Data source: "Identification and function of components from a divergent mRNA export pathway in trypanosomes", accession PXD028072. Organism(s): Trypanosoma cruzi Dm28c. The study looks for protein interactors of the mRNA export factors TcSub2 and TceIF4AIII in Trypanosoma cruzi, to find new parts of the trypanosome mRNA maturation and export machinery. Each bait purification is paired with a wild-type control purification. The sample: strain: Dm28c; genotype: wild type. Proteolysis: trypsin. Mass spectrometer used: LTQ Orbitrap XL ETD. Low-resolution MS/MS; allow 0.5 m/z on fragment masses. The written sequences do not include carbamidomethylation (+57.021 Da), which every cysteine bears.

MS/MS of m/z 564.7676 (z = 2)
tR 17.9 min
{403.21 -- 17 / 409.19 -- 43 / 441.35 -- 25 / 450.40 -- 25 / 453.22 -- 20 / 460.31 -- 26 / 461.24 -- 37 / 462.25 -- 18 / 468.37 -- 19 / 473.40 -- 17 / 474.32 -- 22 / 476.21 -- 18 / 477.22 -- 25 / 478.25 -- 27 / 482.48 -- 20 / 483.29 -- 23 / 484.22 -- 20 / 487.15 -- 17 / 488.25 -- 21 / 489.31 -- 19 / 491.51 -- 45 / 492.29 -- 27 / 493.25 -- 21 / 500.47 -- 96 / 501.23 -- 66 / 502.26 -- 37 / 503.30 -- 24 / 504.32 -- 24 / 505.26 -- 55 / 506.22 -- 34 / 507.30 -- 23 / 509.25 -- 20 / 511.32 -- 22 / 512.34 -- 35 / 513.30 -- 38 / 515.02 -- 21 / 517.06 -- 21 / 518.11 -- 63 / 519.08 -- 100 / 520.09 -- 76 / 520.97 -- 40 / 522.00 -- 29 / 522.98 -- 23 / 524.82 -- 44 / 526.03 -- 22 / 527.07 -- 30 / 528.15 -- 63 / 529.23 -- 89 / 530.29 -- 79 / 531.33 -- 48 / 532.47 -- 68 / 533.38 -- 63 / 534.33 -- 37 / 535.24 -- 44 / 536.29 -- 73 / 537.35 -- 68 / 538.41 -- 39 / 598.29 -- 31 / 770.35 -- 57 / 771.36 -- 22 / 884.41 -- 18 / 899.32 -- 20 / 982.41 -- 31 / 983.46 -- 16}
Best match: GATEGDHSVQK
How sure: very high, 99%
Other candidates: none
Chemical formula: C45H73N15O19
Monoisotopic mass: 1127.5207 Da
Error: -0.1 ppm
Share of listed intensity explained: 13%
Backbone bonds with an ion: 6 of 10
Protein: AAA+ ATPase domain-containing protein (TCDM_04102, V5DIG4)
Species: Trypanosoma cruzi
Neutral mass: 1127.521 Da
Matched peaks: y8++ 450.40, y4+ 461.24, y10++ 536.29, y5+ 598.29, y7+ 770.35, y7+ isotope 771.36, y8+ 899.32, b10+ 982.41, b10+ isotope 983.46